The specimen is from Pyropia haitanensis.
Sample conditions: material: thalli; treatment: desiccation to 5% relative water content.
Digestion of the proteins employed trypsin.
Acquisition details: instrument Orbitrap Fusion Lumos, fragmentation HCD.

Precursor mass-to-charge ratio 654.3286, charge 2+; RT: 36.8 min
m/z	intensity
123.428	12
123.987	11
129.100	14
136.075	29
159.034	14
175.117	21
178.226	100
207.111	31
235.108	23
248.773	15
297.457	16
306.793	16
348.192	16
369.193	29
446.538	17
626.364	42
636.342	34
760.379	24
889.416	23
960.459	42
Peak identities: imm. Y 136.075 | y1 175.117 | a2 207.111 | b2 235.108 | b3 348.192 | y6 760.379 | y7 889.416 | y8 960.459
ID: AYLAEIEEVDR (very strong, 99%)
Monoisotopic mass: 1306.6405 Da
Bonds covered: 5 of 10
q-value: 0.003
Residues whose order the peaks leave open: A1-Y2, I6-D10